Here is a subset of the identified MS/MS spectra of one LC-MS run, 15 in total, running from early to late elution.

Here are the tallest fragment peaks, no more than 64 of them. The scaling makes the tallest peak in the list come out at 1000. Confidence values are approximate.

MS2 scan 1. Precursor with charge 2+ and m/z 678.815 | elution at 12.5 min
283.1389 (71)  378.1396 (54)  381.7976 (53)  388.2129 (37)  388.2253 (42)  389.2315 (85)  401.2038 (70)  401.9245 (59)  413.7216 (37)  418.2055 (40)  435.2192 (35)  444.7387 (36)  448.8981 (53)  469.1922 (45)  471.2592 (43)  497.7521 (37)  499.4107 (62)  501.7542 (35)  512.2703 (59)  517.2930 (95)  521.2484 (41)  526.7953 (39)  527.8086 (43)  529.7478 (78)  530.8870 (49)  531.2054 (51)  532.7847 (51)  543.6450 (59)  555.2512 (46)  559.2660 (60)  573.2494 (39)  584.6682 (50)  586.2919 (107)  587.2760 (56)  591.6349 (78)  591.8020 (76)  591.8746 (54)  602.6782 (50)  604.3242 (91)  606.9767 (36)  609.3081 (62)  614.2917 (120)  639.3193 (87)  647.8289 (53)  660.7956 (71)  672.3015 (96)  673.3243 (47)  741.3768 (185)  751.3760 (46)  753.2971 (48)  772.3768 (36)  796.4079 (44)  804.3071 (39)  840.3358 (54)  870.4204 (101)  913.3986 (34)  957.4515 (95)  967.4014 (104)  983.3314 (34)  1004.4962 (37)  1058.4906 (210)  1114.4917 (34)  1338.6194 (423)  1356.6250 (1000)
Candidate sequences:
1. ELDEEHSQELK: good
Chemical formula: C56H89N15O24; Share of listed intensity explained: 16%; Source protein: non-specific serine/threonine protein kinase (SLK, G3X696); Order not fixed by the main ion series: D3-E4, E9-K11
Matched peaks: 389.2315: y3 | 517.2930: y4 | 604.3242: y5 | 741.3768: y6 | 870.4204: y7 | 1114.4917: y9 | 614.2917: y10++ | 753.2971: b6 | 840.3358: b7 | 469.1922: b4-H2O

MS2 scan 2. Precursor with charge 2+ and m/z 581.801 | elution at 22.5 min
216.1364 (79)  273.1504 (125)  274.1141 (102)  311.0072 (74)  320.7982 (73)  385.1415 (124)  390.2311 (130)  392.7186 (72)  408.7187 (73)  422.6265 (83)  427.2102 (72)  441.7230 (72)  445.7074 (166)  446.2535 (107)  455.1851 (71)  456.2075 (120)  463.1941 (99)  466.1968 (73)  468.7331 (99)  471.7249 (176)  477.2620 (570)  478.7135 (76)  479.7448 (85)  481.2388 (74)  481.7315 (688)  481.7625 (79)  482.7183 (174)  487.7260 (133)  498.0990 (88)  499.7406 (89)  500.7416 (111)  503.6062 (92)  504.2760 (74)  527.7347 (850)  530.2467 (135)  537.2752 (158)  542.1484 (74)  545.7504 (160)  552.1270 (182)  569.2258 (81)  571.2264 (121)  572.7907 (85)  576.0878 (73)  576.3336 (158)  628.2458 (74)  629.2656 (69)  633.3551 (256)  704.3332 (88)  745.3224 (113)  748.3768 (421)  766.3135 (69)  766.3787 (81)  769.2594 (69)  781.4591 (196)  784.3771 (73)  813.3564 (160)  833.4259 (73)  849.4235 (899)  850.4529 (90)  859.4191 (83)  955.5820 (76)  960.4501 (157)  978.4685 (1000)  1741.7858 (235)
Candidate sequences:
1. ALETDGVSGVSK: firm
Chemical formula: C48H83N13O20; Share of listed intensity explained: 38%; Source protein: SUZ12 polycomb repressive complex 2 subunit (SUZ12, A0A3Q1M792); Order not fixed by the main ion series: A1-L2, G9-K12
Matched peaks: 390.2311: y4 | 477.2620: y5 | 576.3336: y6 | 633.3551: y7 | 748.3768: y8 | 849.4235: y9 | 978.4685: y10 | 530.2467: b5 | 216.1364: y2-H2O | 960.4501: y10-H2O | 537.2752: y11-H2O++ | 572.7907: parent-H2O++

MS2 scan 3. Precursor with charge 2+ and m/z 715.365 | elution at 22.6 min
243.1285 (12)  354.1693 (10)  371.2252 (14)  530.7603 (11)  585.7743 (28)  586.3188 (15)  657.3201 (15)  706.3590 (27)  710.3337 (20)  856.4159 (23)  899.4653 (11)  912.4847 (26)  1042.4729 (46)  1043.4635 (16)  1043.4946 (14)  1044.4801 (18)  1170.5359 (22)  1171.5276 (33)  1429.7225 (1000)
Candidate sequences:
1. EELERQAADQIK: good
Chemical formula: C59H100N18O23; Share of listed intensity explained: 90%; Source protein: Ezrin (EZR, P31976); Order not fixed by the main ion series: L3-R5, Q6-A7, A8-D9, I11-K12
Matched peaks: 586.3188: y10++ | 657.3201: b5 | 856.4159: b7 | 1042.4729: b9 | 1170.5359: b10 | 585.7743: b10++ | 371.2252: y3-NH3 | 912.4847: y8-NH3 | 354.1693: b3-H2O | 706.3590: parent-H2O++ | 1429.7225: parent

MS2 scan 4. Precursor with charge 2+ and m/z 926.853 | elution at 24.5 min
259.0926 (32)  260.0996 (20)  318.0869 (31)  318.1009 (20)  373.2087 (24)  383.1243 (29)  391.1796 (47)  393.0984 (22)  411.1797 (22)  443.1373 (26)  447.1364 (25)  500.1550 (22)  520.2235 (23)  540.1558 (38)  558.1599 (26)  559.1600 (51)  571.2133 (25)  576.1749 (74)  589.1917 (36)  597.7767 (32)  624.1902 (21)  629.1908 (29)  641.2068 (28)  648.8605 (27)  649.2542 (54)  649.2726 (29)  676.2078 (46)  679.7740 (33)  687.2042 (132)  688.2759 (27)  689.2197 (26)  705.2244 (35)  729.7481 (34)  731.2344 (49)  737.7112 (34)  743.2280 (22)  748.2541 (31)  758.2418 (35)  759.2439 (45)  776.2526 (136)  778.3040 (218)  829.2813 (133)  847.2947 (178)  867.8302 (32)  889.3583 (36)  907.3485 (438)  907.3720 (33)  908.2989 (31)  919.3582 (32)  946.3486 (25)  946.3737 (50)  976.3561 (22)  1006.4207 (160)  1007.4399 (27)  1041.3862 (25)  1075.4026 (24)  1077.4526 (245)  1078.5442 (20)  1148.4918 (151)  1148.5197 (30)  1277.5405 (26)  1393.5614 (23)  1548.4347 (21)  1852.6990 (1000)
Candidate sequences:
1. EESDDEAAVEEEEDEK: firm
Chemical formula: C72H109N17O40; Share of listed intensity explained: 74%; Source protein: Endoplasmin (HSP90B1, Q95M18); Order not fixed by the main ion series: S3-D5, D14-K16
Matched peaks: 391.1796: y3 | 520.2235: y4 | 649.2726: y5 | 778.3040: y6 | 907.3485: y7 | 1006.4207: y8 | 1077.4526: y9 | 1148.4918: y10 | 1277.5405: y11 | 259.0926: b2 | 576.1749: b5 | 705.2244: b6 | 776.2526: b7 | 847.2947: b8 | 946.3737: b9 | 1075.4026: b10 | 889.3583: y7-H2O | 688.2759: y12-NH3++ | 443.1373: b4-H2O | 558.1599: b5-H2O | 687.2042: b6-H2O | 758.2418: b7-H2O | 829.2813: b8-H2O | 1852.6990: parent | 447.1364: internal ESDD

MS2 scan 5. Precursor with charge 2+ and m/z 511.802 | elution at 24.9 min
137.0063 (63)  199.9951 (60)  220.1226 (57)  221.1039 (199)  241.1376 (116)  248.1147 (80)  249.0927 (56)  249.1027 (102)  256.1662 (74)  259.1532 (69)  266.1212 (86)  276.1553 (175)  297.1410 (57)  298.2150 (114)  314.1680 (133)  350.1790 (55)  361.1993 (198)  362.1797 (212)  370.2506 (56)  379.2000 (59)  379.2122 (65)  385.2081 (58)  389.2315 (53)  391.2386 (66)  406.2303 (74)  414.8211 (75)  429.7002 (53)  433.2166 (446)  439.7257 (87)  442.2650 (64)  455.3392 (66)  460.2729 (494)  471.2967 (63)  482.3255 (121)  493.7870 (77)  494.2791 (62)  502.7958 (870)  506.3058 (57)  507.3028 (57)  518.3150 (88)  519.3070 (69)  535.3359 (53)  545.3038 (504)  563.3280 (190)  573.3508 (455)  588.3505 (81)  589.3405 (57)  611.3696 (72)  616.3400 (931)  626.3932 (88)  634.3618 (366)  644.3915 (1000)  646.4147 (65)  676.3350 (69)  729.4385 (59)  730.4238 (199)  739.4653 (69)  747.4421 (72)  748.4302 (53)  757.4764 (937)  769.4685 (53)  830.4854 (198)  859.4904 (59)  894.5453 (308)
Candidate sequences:
1. QHIALALEK: firm
Chemical formula: C46H79N13O13; Share of listed intensity explained: 69%; Source protein: MICOS complex subunit MIC60 (IMMT, F1MXX0); Order not fixed by the main ion series: E8-K9
Matched peaks: 276.1553: y2 | 389.2315: y3 | 460.2729: y4 | 573.3508: y5 | 644.3915: y6 | 757.4764: y7 | 894.5453: y8 | 266.1212: b2 | 379.2122: b3 | 563.3280: b5 | 634.3618: b6 | 747.4421: b7 | 442.2650: y4-H2O | 626.3932: y6-H2O | 739.4653: y7-H2O | 248.1147: b2-H2O | 249.1027: b2-NH3 | 361.1993: b3-H2O | 362.1797: b3-NH3 | 433.2166: b4-NH3 | 616.3400: b6-H2O | 729.4385: b7-H2O | 730.4238: b7-NH3 | 502.7958: parent-H2O++ | 314.1680: internal ALE

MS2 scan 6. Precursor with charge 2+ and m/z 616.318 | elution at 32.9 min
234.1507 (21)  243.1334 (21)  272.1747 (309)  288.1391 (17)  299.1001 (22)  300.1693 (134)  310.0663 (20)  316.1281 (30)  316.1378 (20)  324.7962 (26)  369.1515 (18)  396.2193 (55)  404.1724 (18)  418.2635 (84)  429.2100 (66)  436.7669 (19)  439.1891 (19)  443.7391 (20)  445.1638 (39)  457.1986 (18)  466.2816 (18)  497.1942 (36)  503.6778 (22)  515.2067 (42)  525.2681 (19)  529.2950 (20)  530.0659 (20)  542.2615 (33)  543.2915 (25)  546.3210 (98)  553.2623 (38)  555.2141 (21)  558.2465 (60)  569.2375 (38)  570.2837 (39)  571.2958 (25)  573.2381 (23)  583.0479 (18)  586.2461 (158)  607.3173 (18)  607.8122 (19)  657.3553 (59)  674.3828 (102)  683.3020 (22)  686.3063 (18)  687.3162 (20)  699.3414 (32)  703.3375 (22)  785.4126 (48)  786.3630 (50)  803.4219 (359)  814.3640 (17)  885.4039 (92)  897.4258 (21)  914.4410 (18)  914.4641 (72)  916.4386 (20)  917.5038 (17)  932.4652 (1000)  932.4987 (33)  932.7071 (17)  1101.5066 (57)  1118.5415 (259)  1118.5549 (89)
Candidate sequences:
1. LWEEQQAISK: firm
Chemical formula: C55H86N14O18; Share of listed intensity explained: 69%; Source protein: Glucosidase 2 subunit beta (PRKCSH, Q28034); Order not fixed by the main ion series: I8-K10
Matched peaks: 418.2635: y4 | 546.3210: y5 | 674.3828: y6 | 803.4219: y7 | 932.4652: y8 | 1118.5415: y9 | 300.1693: b2 | 429.2100: b3 | 558.2465: b4 | 686.3063: b5 | 814.3640: b6 | 885.4039: b7 | 529.2950: y5-NH3 | 657.3553: y6-NH3 | 785.4126: y7-H2O | 1101.5066: y9-NH3 | 272.1747: a2 | 607.3173: parent-H2O++ | 316.1281: internal WE | 457.1986: internal EQQA | 515.2067: internal EEQQ

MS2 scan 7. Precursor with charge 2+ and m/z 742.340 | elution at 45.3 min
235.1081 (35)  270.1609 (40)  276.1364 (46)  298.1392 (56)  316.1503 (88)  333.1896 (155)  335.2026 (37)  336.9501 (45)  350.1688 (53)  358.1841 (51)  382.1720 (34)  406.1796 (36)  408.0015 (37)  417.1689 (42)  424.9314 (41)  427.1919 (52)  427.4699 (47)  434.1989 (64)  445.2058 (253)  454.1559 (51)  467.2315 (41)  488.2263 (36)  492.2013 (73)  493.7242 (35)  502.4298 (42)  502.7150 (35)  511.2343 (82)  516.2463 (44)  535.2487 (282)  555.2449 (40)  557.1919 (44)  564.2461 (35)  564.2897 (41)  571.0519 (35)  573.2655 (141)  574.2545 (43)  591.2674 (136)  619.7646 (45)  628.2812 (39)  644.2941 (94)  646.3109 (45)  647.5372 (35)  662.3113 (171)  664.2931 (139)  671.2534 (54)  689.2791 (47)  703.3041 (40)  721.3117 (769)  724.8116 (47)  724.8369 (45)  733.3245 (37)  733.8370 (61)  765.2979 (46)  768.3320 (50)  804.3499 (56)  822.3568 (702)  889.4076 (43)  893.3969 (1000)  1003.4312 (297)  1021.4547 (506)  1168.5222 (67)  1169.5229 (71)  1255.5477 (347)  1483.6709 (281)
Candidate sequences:
1. EVSFQATGESDWK: firm
Chemical formula: C65H94N16O24; Share of listed intensity explained: 80%; Source protein: Complement component 1 Q subcomponent-binding protein, mitochondrial (C1QBP, Q3T0B6); Order not fixed by the main ion series: E1-V2, S10-D11, W12-K13
Matched peaks: 333.1896: y2 | 535.2487: y4 | 664.2931: y5 | 721.3117: y6 | 822.3568: y7 | 893.3969: y8 | 1021.4547: y9 | 511.2343: y9++ | 1168.5222: y10 | 1255.5477: y11 | 628.2812: y11++ | 316.1503: b3 | 591.2674: b5 | 662.3113: b6 | 703.3041: y6-H2O | 804.3499: y7-H2O | 1003.4312: y9-H2O | 502.7150: y9-NH3++ | 619.7646: y11-NH3++ | 298.1392: b3-H2O | 445.2058: b4-H2O | 573.2655: b5-H2O | 574.2545: b5-NH3 | 644.2941: b6-H2O | 733.3245: parent-H2O++ | 1483.6709: parent | 235.1081: internal SF | 434.1989: internal SFQA | 1169.5229: y10 13C

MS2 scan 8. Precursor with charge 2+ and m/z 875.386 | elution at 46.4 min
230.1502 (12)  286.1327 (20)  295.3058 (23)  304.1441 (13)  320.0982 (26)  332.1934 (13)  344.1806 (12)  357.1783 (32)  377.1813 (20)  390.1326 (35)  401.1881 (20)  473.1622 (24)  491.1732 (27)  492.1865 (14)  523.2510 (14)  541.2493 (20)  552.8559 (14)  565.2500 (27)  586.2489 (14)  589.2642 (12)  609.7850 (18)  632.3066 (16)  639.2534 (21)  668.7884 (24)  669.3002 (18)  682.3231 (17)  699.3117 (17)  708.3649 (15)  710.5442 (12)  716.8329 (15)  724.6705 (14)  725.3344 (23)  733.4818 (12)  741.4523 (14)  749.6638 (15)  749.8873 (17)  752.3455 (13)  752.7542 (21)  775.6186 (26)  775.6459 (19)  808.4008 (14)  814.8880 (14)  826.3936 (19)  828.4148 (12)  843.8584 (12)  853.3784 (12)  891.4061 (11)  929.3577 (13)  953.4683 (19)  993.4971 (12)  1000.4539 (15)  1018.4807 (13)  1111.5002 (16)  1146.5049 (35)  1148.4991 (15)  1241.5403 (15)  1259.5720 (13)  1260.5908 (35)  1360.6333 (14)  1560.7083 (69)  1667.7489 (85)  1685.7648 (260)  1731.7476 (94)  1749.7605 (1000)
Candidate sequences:
1. [Acetyl]-M[Oxidation]EATLEQHLEDTM[Oxidation]K: good
Chemical formula: C71H116N18O29S2; Share of listed intensity explained: 54%; Source protein: Ragulator complex protein LAMTOR5 (LAMTOR5, Q3SZ68); Order not fixed by the main ion series: E2-A3, E6-H8, E10-K14
Matched peaks: 639.2534: y5 | 752.3455: y6 | 1146.5049: y9 | 1259.5720: y10 | 1360.6333: y11 | 1560.7083: y13 | 390.1326: b3 | 491.1732: b4 | 1111.5002: b9 | 230.1502: y2-CH4SO | 377.1813: y3-H2O | 1000.4539: y8-NH3 | 565.2500: y9-NH3++ | 473.1622: b4-H2O | 586.2489: b5-H2O | 669.3002: b6-CH4SO | 1749.7605: parent

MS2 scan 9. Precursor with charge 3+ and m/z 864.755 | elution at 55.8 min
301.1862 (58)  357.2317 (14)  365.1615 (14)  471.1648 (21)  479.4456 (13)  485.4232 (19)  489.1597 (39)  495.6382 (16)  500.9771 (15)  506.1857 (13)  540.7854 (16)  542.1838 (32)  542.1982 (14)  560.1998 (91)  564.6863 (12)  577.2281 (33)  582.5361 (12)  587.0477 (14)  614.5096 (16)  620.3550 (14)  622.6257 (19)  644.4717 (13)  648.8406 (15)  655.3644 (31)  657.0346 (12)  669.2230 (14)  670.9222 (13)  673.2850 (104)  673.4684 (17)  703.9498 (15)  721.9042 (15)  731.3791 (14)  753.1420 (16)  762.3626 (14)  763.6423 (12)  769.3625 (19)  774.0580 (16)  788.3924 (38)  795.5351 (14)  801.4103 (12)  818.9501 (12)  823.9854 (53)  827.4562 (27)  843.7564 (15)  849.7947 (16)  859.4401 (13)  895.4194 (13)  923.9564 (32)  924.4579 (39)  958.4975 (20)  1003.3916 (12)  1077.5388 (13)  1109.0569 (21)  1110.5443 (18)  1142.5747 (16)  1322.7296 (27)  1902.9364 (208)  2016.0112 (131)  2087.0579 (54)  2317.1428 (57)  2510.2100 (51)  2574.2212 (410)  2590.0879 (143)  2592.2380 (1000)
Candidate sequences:
1. QM[Oxidation]TEALGPSTIRDM[Oxidation]AVAGPEMQVK: good
Chemical formula: C107H182N30O38S3; Share of listed intensity explained: 55%; Source protein: Major vault protein (MVP, Q3SYU9); Order not fixed by the main ion series: Q1-M2, T3-E4, G7-A15, P19-K24
Matched peaks: 731.3791: y6 | 788.3924: y7 | 859.4401: y8 | 958.4975: y9 | 1902.9364: y18 | 2016.0112: y19 | 2087.0579: y20 | 2317.1428: y22 | 506.1857: b4 | 577.2281: b5 | 489.1597: b4-NH3 | 560.1998: b5-NH3 | 673.2850: b6-NH3 | 2592.2380: parent

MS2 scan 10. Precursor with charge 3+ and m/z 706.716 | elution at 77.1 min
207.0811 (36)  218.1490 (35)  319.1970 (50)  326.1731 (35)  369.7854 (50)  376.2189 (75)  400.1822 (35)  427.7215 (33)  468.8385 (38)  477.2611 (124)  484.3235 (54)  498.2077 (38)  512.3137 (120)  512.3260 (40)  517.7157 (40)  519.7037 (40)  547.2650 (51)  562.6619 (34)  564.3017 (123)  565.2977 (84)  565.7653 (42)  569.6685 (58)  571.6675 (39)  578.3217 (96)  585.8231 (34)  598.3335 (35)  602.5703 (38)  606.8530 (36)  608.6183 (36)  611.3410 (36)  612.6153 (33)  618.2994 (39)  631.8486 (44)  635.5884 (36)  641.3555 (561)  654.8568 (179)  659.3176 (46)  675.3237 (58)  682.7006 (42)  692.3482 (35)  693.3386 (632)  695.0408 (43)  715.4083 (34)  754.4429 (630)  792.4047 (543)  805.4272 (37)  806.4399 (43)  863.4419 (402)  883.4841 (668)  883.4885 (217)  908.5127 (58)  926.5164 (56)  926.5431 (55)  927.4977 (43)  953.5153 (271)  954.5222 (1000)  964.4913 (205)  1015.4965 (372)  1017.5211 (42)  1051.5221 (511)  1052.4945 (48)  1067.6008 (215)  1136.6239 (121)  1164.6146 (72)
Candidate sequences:
1. RELLELEALSTAVESTGTAK: firm
Chemical formula: C90H156N24O34; Share of listed intensity explained: 67%; Source protein: Major vault protein (MVP, Q3SYU9); Order not fixed by the main ion series: R1-L4, A19-K20
Matched peaks: 218.1490: y2 | 319.1970: y3 | 376.2189: y4 | 477.2611: y5 | 564.3017: y6 | 693.3386: y7 | 792.4047: y8 | 863.4419: y9 | 964.4913: y10 | 1051.5221: y11 | 1164.6146: y12 | 512.3137: b4 | 641.3555: b5 | 754.4429: b6 | 883.4885: b7 | 954.5222: b8 | 1067.6008: b9 | 547.2650: y6-NH3 | 675.3237: y7-H2O | 1136.6239: b10-H2O | 654.8568: b12-H2O++ | 484.3235: a4

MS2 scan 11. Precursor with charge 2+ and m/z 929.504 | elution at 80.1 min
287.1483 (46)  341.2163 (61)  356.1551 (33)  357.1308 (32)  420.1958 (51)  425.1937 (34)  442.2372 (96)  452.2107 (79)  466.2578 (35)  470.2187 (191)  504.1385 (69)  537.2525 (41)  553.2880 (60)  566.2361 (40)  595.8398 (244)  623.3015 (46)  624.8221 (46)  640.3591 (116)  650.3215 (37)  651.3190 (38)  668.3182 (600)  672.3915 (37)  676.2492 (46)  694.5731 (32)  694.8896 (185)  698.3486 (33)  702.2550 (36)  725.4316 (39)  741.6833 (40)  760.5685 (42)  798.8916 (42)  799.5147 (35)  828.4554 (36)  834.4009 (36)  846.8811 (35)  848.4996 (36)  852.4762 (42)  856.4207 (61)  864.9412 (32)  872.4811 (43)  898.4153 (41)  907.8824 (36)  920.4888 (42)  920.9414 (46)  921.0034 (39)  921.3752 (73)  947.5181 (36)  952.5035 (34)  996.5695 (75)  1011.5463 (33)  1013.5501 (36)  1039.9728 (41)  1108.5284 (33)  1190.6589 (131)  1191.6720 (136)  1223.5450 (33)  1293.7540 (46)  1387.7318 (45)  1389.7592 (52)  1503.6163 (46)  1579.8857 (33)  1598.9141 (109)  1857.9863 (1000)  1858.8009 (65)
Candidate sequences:
1. DSGPLPTPPGVSLLGEPPK: good
Chemical formula: C84H136N20O27; Share of listed intensity explained: 61%; Source protein: Ribonucleoprotein PTB-binding 1 (RAVER1, A0A3Q1MGH1); Order not fixed by the main ion series: D1-S2, P6-T7, G10-L13, L14-E16, P17-K19
Matched peaks: 341.2163: y3 | 640.3591: y6 | 996.5695: y10 | 1190.6589: y12 | 595.8398: y12++ | 694.8896: y14++ | 1598.9141: y16 | 828.4554: y17++ | 357.1308: b4 | 470.2187: b5 | 668.3182: b7 | 452.2107: b5-H2O | 650.3215: b7-H2O | 920.4888: parent-H2O++ | 921.0034: parent-NH3++ | 1857.9863: parent | 1191.6720: y12 13C

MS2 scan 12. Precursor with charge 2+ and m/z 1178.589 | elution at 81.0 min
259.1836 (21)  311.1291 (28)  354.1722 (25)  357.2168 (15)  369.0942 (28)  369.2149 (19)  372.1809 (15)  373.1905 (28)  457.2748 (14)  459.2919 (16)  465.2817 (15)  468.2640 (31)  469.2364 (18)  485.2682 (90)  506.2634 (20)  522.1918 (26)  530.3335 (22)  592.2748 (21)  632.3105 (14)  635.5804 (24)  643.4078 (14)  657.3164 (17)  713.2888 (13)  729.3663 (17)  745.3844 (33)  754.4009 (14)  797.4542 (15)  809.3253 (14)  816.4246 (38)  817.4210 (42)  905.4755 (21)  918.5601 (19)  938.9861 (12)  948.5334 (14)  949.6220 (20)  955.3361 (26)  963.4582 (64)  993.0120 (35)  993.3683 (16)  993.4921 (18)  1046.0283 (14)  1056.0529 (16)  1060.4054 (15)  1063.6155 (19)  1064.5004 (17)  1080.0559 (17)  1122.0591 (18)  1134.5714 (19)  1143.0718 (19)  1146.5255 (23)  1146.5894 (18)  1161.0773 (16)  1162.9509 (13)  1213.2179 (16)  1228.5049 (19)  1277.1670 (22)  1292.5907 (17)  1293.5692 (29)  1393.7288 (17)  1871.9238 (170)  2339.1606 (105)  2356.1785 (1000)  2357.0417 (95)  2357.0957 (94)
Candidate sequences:
1. AQTALPYAM[Oxidation]NSEFSSVLAAQLK: good
Chemical formula: C104H166N26O34S; Share of listed intensity explained: 61%; Source protein: Vesicle-associated membrane protein 7 (VAMP7, Q17QI5); Order not fixed by the main ion series: Q2-A4, P6-Y7, N10-E12, F13-V16, A19-K22
Matched peaks: 459.2919: y4 | 530.3335: y5 | 643.4078: y6 | 1063.6155: y10 | 1393.7288: y13 | 1871.9238: y17 | 993.0120: y18++ | 1143.0718: y21++ | 372.1809: b4 | 485.2682: b5 | 745.3844: b7 | 816.4246: b8 | 963.4582: b9 | 1293.5692: b12 | 1134.5714: y21-NH3++ | 354.1722: b4-H2O | 1146.5255: b11-H2O | 457.2748: a5 | 1146.5894: parent-CH4SO++ | 2356.1785: parent

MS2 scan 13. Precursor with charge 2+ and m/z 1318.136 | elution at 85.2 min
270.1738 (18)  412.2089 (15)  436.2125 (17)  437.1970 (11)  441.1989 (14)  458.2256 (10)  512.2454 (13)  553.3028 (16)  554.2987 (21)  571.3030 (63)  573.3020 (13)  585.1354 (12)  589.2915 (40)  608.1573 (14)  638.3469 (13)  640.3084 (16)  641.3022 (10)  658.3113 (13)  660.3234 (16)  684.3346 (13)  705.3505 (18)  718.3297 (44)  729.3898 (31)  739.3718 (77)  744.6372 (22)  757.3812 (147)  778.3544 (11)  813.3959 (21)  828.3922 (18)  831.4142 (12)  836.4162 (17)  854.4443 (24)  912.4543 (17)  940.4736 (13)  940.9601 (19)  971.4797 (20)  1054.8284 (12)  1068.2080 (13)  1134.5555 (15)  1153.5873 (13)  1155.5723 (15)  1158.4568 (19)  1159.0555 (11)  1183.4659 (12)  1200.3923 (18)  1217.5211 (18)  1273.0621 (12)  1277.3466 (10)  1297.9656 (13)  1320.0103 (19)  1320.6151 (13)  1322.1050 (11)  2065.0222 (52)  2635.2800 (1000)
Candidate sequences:
1. ETVQLWPGPSGYSSLTTLEGNVDGK: good
Chemical formula: C116H179N29O41; Share of listed intensity explained: 74%; Source protein: Sialidase-1 (NEU1, A6BMK7); Order not fixed by the main ion series: E1-V3, G8-T17, G20-K25
Matched peaks: 589.2915: y6 | 718.3297: y7 | 831.4142: y8 | 2065.0222: y20 | 1153.5873: y22++ | 458.2256: b4 | 571.3030: b5 | 757.3812: b6 | 854.4443: b7 | 813.3959: y8-H2O | 441.1989: b4-NH3 | 553.3028: b5-H2O | 739.3718: b6-H2O | 836.4162: b7-H2O | 1134.5555: b11-H2O | 729.3898: a6 | 2635.2800: parent

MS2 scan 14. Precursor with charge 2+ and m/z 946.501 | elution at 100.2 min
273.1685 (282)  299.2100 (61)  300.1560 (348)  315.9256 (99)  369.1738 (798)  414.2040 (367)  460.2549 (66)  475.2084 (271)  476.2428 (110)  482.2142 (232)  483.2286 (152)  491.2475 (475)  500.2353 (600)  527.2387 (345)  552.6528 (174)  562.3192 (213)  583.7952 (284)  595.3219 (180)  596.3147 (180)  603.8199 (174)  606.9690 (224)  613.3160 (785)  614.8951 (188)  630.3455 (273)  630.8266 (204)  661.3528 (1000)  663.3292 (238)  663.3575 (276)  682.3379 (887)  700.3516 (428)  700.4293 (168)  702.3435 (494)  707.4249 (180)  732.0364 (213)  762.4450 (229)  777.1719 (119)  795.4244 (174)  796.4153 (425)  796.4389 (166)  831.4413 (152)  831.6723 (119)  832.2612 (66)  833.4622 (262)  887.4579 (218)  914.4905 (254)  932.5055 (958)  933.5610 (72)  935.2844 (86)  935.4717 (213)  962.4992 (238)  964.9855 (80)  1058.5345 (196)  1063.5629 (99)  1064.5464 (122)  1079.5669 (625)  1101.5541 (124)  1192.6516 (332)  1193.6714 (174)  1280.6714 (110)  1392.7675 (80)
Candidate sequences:
1. [Acetyl]-AALDSLSLFTGLGLSEQK: good
Chemical formula: C84H138N20O29; Share of listed intensity explained: 43%; Source protein: Glutamine--tRNA ligase (QARS1, Q3MHH4); Order not fixed by the main ion series: A1-S5, G11-L12, G13-L14, S15-K18
Matched peaks: 491.2475: y4 | 661.3528: y6 | 831.4413: y8 | 932.5055: y9 | 1079.5669: y10 | 1192.6516: y11 | 1392.7675: y13 | 500.2353: b5 | 613.3160: b6 | 700.3516: b7 | 914.4905: y9-H2O | 682.3379: b7-H2O | 795.4244: b8-H2O | 300.1560: internal ALD

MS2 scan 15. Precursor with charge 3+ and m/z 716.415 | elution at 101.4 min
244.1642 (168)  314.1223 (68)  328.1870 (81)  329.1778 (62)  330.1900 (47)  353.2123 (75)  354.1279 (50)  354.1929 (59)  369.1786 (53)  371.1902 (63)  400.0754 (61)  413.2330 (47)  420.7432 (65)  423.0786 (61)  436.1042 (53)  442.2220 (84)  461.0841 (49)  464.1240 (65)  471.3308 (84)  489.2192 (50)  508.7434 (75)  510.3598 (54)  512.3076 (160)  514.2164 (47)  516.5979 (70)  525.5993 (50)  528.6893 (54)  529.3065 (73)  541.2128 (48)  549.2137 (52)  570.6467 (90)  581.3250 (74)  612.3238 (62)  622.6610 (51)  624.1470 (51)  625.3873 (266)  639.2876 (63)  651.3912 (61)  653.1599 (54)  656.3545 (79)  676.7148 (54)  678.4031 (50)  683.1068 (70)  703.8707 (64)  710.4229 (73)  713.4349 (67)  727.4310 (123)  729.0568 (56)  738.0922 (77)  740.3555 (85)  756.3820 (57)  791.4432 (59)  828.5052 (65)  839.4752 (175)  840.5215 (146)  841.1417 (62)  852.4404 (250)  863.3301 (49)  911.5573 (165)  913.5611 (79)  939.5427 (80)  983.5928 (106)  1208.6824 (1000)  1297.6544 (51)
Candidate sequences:
1. ALVDILSQVPEAALQEILPK: good
Chemical formula: C98H167N23O30; Share of listed intensity explained: 39%; Source protein: MYB binding protein 1a (MYBBP1A, E1BKX3); Order not fixed by the main ion series: A1-I5, S7-V9, P10-A12, Q15-L18, P19-K20
Matched peaks: 244.1642: y2 | 727.4310: y6 | 840.5215: y7 | 911.5573: y8 | 1208.6824: y11 | 512.3076: b5 | 625.3873: b6 | 939.5427: b9 | 328.1870: internal LVD | 329.1778: internal LSQ | 371.1902: internal LQE

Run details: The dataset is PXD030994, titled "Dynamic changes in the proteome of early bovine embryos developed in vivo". Sample species: Bos taurus. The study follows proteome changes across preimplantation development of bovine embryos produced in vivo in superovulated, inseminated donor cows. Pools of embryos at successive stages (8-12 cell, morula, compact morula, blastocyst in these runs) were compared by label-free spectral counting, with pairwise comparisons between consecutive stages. Embryo pools lysed, reduced, alkylated and Trypsin/LysC digested with PreOmics iST kit; one embryo-equivalent (~300 ng) on Aurora C18 nanoLC column, 120 min gradient, timsTOF Pro DDA-PASEF; spectral counting quantification. The enzyme used for digestion was trypsin. For these measurements the instrument was timsTOF Pro.